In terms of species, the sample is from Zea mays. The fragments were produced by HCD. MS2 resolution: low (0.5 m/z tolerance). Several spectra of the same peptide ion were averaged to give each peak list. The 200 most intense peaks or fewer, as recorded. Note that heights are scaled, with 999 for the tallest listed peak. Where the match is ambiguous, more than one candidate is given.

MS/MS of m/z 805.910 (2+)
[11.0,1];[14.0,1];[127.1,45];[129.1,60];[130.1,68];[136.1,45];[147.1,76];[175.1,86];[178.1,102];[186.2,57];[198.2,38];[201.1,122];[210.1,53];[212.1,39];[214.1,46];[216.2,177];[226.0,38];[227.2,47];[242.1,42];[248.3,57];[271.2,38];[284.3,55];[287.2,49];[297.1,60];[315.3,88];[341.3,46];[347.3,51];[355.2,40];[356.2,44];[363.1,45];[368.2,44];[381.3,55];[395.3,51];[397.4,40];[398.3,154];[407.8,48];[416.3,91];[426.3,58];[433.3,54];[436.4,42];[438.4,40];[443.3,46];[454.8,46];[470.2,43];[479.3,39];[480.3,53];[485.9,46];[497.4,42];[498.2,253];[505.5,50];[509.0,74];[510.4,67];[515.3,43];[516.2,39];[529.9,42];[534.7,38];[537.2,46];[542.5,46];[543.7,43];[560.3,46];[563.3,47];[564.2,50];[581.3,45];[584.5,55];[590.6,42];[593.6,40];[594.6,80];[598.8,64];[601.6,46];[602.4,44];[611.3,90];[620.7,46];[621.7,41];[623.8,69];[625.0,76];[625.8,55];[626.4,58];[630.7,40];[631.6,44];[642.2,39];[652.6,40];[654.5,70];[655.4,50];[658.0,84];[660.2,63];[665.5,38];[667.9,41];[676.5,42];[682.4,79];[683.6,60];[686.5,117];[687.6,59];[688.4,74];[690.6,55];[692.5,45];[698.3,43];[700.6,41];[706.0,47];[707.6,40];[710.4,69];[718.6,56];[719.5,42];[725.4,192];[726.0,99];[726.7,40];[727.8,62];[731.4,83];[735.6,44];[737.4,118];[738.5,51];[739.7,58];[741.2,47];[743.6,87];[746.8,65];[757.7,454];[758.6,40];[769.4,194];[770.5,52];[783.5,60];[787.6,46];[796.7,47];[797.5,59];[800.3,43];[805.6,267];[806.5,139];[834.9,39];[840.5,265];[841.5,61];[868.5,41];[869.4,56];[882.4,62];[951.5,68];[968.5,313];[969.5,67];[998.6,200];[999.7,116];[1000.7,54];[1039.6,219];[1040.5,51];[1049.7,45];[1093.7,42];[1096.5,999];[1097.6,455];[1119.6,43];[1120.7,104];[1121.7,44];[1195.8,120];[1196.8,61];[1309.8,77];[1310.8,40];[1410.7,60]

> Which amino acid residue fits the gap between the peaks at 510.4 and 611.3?
The match is threonine (T): gap 100.9, residue mass 101.0.

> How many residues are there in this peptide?
A total of 16 residues.

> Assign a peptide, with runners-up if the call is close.
  TVTNVGAQASATYTAR [firm, 99%]

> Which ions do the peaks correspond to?
immonium Y = 136.1 | y1 = 175.1 | b2 = 201.1 | y3 = 347.3 | b4-H2O = 398.3 | b4 = 416.3 | b5-H2O = 497.4 | b5-NH3 = 498.2 | y4 = 510.4 | b5 = 515.3 | y5 = 611.3 | b7-NH3 = 626.4 | y6 = 682.4 | y7 = 769.4 | y7 M+1 = 770.5 | y8 = 840.5 | y8 M+1 = 841.5 | y9 = 968.5 | y9 M+1 = 969.5 | y10 = 1039.6 | y10 M+1 = 1040.5 | y11 = 1096.5 | y11 M+1 = 1097.6 | y12 = 1195.8 | y12 M+1 = 1196.8 | y13 = 1309.8 | y13 M+1 = 1310.8 | y14 = 1410.7

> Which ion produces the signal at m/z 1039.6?
The signal at m/z 1039.6 corresponds to y10, namely the last 10 residues (AQASATYTAR), charge 1+.